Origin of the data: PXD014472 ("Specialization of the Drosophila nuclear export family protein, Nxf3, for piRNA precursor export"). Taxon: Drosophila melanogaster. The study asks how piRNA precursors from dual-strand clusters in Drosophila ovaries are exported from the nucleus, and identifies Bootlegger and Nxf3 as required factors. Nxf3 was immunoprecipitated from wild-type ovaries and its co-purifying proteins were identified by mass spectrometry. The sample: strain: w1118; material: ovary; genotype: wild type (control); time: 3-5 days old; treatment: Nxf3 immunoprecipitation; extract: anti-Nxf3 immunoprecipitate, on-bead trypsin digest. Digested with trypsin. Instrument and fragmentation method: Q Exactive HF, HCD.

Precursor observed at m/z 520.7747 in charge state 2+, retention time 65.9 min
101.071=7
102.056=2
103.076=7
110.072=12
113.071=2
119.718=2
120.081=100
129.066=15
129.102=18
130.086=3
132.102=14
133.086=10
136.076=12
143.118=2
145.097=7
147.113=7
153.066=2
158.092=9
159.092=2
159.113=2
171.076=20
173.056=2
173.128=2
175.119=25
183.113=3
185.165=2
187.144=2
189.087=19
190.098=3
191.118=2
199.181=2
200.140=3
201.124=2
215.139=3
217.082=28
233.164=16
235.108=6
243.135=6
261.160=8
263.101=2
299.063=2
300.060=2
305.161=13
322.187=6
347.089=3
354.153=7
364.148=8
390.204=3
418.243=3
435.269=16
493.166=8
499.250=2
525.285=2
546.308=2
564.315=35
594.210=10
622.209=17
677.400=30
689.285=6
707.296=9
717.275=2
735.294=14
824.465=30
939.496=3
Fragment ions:
- 175.119: y1 +R
- 322.187: y2 +F
- 435.269: y3 +I
- 564.315: y4 +E
- 677.400: y5 +L
- 824.465: y6 +F
- 939.496: y7 +D
- 217.082: b2 +TD
- 364.148: b3 +F
- 158.092: y1-NH3
- 305.161: y2-NH3
- 418.243: y3-NH3
- 546.308: y4-H2O
- 189.087: a2
- 215.139: internal-LE-CO
- 233.164: internal-FL-CO
- 235.108: internal-DF-CO
- 243.135: internal-LE
- 261.160: internal-FL
- 263.101: internal-DF
- 390.204: internal-FLE
- 102.056: Imm-E
- 120.081: Imm-F
Match: TDFLEIFR
Certainty: confident
Mods: none
Elemental formula: C49H73N11O14
Monoisotopic mass: 1039.5338 Da
Explained intensity: 60%
Bonds covered: 7 of 7
Organism: Drosophila melanogaster